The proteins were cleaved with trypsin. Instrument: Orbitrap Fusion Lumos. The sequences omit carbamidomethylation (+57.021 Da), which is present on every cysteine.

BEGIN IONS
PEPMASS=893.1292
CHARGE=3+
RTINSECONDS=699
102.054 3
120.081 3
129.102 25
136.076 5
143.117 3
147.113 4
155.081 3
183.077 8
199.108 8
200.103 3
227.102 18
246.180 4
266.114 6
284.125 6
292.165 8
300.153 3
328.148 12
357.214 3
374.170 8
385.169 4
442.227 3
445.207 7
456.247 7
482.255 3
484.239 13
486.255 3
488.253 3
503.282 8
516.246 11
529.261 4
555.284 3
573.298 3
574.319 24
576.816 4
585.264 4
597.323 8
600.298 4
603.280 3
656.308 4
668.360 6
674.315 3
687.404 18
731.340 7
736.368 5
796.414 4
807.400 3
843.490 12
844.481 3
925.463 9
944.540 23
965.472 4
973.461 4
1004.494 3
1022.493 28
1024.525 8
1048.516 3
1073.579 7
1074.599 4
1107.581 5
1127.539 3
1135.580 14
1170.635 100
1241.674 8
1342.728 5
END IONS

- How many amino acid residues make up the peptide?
  Peptide length = 26 residues.

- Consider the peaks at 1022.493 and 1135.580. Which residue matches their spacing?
  Here the gap is 113.087, a match for leucine or isoleucine (L/I) with its residue mass of 113.084.

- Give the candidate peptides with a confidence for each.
  1. YKPEFAASAGIEATAPETGVIAQEVK (99%)

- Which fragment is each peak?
  imm(E) at 102.054, imm(F) at 120.081, y1-H2O at 129.102, imm(Y) at 136.076, y1 at 147.113, internal-PE-CO at 199.108, internal-AQ at 200.103, internal-PE at 227.102, y2 at 246.180, b2 at 292.165, internal-GIE at 300.153, internal-PET at 328.148, y3-H2O at 357.214, internal-PEF at 374.170, internal-PETG at 385.169, internal-IAQE at 442.227, internal-PEFA at 445.207, internal-PETGV at 484.239, y4-NH3 at 486.255, y4 at 503.282, internal-PEFAA at 516.246, y5 at 574.319, y11-H2O^2 at 576.816, internal-PETGVI at 597.323, internal-PEFAAS at 603.280, y6 at 687.404, b6 at 736.368, b7 at 807.400, y8 at 843.490, y9 at 944.540, b9 at 965.472, b10 at 1022.493, y10 at 1073.579, a11 at 1107.581, b11 at 1135.580, y11 at 1170.635, y12 at 1241.674, y13 at 1342.728

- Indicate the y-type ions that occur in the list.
  y1, y2, y4, y5, y6, y8, y9, y10, y11, y12 and y13.

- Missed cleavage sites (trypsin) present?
  Missed sites: 0.

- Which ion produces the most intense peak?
  Identity of m/z 1170.635: y11 - the last 11 residues (PETGVIAQEVK), charge 1+.